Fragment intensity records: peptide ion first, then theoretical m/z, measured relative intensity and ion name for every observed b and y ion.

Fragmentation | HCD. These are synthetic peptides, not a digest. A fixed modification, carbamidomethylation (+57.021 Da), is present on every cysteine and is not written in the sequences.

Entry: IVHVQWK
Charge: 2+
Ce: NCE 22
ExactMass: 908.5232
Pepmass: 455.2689
Mz: [147.11,213.16,333.19,349.19,350.22,398.73,449.29,461.25,560.32,577.35,697.38,763.42,796.45]
I: [2.6,12.0,3.3,100.0,11.6,24.5,2.7,4.8,14.4,3.3,47.4,3.1,5.9]
ann: ["y1","b2","y2","y5++","b3","y6++","b4","y3","y4","b5","y5","b6","y6"]

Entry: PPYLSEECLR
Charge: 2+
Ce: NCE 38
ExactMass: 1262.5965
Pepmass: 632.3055
Mz: [175.12,195.11,288.20,358.18,448.23,471.26,558.29,577.28,583.78,687.33,706.32,793.35,816.38,906.43,1069.50,1166.55]
I: [32.7,13.0,5.5,19.1,19.7,8.0,2.8,27.3,18.9,3.6,19.5,100.0,7.1,100.0,71.3,64.6]
ann: ["y1","b2","y2","b3","y3","b4","b5","y4","y9++","b6","y5","y6","b7","y7","y8","y9"]

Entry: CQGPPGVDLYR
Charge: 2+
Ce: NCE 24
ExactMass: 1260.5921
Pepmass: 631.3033
Mz: [175.12,289.10,338.18,346.12,410.22,443.17,451.27,458.75,487.26,551.29,566.29,597.24,665.36,696.31,722.38,811.34,819.44,916.49,924.42,973.51,1101.57]
I: [4.6,55.2,4.1,27.9,1.7,1.2,5.5,32.1,9.0,2.2,10.1,0.9,2.9,3.4,8.5,1.5,26.7,39.8,0.8,100.0,0.8]
ann: ["y1","b2","y2","b3","y7++","b4","y3","y8++","y9++","y10++","y4","b6","y5","b7","y6","b8","y7","y8","b9","y9","y10"]

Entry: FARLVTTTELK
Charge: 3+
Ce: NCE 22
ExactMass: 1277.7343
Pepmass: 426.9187
Mz: [147.11,188.11,219.11,244.65,245.65,260.20,294.19,296.17,344.71,346.69,375.21,389.24,395.23,396.23,488.30,490.29,510.28,530.82,566.34,587.37,591.33,688.41,692.38,789.46,791.45,1019.55]
I: [12.5,0.7,4.0,5.8,7.9,37.3,28.7,17.3,30.7,24.1,7.3,10.7,7.3,1.5,29.7,76.0,6.4,30.3,87.5,75.3,100.0,20.4,97.4,5.3,2.6,2.1]
ann: ["y1","b3++","b2","b4++","y4++","y2","b5++","y5++","b6++","y6++","b3","y3","b7++","y7++","b4","y4","b9++","y9++","y10++","b5","y5","b6","y6","b7","y7","b9"]

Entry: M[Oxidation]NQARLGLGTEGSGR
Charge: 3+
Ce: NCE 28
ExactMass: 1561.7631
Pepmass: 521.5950
Mz: [175.12,232.14,253.12,262.09,303.65,309.14,319.17,332.16,365.69,376.19,388.70,390.14,394.20,450.74,461.18,473.75,479.25,505.24,529.77,551.80,587.32,594.30,606.28,617.28,651.35,663.31,708.37,730.37,776.39,787.39,833.41,900.47,946.50,957.49,1058.54]
I: [3.0,3.2,3.3,21.7,12.1,9.3,5.9,5.3,5.2,69.2,4.5,14.8,29.2,16.1,2.6,1.1,27.9,58.0,8.2,24.4,100.0,5.0,28.6,5.3,93.8,85.0,57.0,4.5,9.8,28.4,11.3,13.1,4.9,7.9,2.3]
ann: ["y1","y2","y5++","b2","y6++","b5++","y3","y7++","b6++","y4","y8++","b3","b7++","b8++","b4","y10++","b9++","y5","b10++","y11++","y12++","b11++","y6","b5","y13++","y7","y14++","b6","y8","b7","y9","b8","y10","b9","b10"]